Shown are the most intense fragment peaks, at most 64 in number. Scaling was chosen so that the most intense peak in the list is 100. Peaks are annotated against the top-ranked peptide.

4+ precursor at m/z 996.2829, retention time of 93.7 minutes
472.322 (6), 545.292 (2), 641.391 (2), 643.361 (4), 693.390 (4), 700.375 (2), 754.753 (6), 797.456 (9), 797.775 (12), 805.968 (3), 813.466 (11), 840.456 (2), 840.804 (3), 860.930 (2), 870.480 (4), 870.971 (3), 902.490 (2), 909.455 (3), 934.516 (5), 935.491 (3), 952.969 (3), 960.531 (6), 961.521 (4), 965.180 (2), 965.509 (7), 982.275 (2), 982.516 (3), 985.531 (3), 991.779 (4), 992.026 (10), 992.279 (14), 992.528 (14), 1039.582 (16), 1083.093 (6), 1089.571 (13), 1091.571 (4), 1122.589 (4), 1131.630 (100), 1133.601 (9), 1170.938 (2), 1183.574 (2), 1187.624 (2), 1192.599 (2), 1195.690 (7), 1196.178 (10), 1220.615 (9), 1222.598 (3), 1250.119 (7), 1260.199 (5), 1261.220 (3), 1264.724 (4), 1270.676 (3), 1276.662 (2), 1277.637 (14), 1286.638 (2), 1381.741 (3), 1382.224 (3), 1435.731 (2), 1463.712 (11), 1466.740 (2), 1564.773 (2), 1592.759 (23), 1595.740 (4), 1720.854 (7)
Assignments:
m/z 472.322: y4
m/z 641.391: y12++
m/z 805.968: y15++
m/z 870.480: y16++
m/z 934.516: y17++
m/z 1039.582: y19++
m/z 693.390: y19+++
m/z 1083.093: y20++
m/z 1131.630: y21++
m/z 754.753: y21+++
m/z 1195.690: y22++
m/z 797.456: y22+++
m/z 1260.199: y23++
m/z 840.456: y23+++
m/z 902.490: y24+++
m/z 1381.741: y25++
m/z 965.180: y26+++
m/z 643.361: b5
m/z 700.375: b6
m/z 813.466: b7
m/z 960.531: b8
m/z 1089.571: b9
m/z 545.292: b9++
m/z 1220.615: b10
m/z 1277.637: b11
m/z 1463.712: b12
m/z 1592.759: b13
m/z 1720.854: b14
m/z 860.930: b14++
m/z 909.455: b15++
m/z 952.969: b16++
m/z 1170.938: b31+++
m/z 1264.724: y12-NH3
m/z 1564.773: a13
m/z 991.779: parent-H2O++++
m/z 992.026: parent-NH3++++
m/z 965.509: y26+++ M+1
m/z 992.279: parent-NH3++++ M+1
m/z 992.528: parent-NH3++++ M+2
Plausible peptides: {"RELLMGIFEMGWEKPSPIQEESIPIALSGRDILAR": 0.99}
Modified residues: none | Precursor error: +4.2 ppm | Protein: Probable ATP-dependent RNA helicase DDX6 (Ddx6, P54823) | Location: 105-139 | Organism: Mus musculus | Observed mass: 3981.102 Da

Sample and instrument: organism=Mus musculus. Sample conditions: strain: NRAS-mutated mouse melanoma cells; material: cultured melanoma cells; medium: HAM F-12 with 10% fetal bovine serum; extract: anti-ARAF immunoprecipitation, on-bead tryptic digest. Peptides were produced with trypsin as the protease. Which instrument and fragmentation? Q Exactive HF-X and HCD.